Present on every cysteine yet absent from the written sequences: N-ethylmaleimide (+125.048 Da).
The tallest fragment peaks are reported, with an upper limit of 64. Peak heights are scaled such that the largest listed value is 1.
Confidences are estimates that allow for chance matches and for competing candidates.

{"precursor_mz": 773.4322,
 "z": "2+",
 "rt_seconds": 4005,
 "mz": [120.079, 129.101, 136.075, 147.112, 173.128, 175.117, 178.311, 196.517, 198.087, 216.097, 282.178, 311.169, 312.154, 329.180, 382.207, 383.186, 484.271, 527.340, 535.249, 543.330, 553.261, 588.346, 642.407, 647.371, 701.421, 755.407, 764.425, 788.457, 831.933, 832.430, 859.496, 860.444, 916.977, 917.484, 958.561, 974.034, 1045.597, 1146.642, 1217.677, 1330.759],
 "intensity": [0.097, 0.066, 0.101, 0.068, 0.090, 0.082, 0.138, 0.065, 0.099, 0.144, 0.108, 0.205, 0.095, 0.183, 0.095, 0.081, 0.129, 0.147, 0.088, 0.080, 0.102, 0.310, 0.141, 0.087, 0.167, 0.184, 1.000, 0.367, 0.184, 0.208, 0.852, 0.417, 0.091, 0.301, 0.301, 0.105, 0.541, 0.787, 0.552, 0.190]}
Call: QSLATSVASLGGTVVR (confidence 99%)
Backbone bonds with an ion: 10 of 15 | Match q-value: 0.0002
Fragment annotation: [(175.117, "y_1"), (198.087, "b_2-18"), (216.097, "b_2"), (311.169, "b_3-18"), (312.154, "b_3-17"), (329.180, "b_3"), (382.207, "b_4-18"), (383.186, "b_4-17"), (588.346, "y_6"), (701.421, "y_7"), (764.425, "p-18^2"), (788.457, "y_8"), (859.496, "y_9"), (958.561, "y_10"), (1045.597, "y_11"), (1146.642, "y_12"), (1217.677, "y_13"), (1330.759, "y_14")]

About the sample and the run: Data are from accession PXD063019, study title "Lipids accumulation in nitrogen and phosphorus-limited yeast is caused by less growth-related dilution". The study's record names Yarrowia lipolytica and Rhodotorula toruloides. The sample: strain: IFO0880; material: cells; method: label-free data-dependent acquisition, Orbitrap Fusion Lumos. Digestion: trypsin. For these spectra the fragmentation method was HCD.